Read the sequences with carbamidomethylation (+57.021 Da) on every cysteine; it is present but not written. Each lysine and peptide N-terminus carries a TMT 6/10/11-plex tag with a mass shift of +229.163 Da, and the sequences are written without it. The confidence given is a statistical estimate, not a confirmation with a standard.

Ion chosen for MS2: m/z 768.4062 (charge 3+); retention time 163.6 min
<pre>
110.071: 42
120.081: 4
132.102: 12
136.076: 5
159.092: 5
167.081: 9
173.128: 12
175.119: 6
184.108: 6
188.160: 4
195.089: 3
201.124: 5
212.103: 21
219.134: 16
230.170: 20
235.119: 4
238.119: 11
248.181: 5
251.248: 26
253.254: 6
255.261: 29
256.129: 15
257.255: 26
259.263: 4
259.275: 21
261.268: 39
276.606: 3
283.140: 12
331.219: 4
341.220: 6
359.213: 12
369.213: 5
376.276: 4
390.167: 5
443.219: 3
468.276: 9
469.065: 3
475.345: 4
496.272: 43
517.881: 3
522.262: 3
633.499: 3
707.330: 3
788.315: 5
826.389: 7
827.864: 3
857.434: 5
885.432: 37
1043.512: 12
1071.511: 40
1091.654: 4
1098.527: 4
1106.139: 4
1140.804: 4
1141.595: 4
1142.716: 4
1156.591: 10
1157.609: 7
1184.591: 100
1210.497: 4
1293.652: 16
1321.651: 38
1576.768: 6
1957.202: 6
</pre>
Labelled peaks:
132.102: y1
219.134: y2
359.213: b1
496.272: b2
885.432: b5
443.219: b5++
1071.511: b6
1184.591: b7
1321.651: b8
1576.768: b11
201.124: y2-H2O
331.219: a1
468.276: a2
857.434: a5
1043.512: a6
1156.591: a7
1293.652: a8
184.108: int. PN-CO
212.103: int. PN
235.119: int. HP
238.119: int. PSA-H2O
256.129: int. PSA
283.140: int. PNA
369.213: int. PSAI
390.167: int. PYE
826.389: int. PYEWLH
110.071: imm. H
136.076: imm. Y
159.092: imm. W
230.170: tag ion
What it could be:
1) EHPYEWLHPSAIPNAISI - very strong
Formula: C105[13C]4H160N25[15N]O29
Monoisotopic mass: 2302.1949 Da
Precursor mass error: +0.8 ppm
Bond coverage: 9 of 17
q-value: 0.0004
Protein: Arachidonate 5-lipoxygenase (MGAL_10B085277, A0A8B6DH95)
Protein positions: 472-489
Taxon: Mytilus galloprovincialis
Precursor neutral mass: 2302.197 Da
Order taken from the database: P3-E5, P9-A11, I12-I16

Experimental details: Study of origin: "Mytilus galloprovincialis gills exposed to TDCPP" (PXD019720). Origin (species): Mytilus galloprovincialis. Conditions of this sample: run type: fraction series; material: gills; mixed conditions: control, solvent control (acetone) and TDCPP 10 µg/L at 7 and 28 days; extract: high pH reversed-phase peptide fraction; fraction: fraction 7. Proteolytic enzyme: trypsin. Run on LTQ Orbitrap Elite.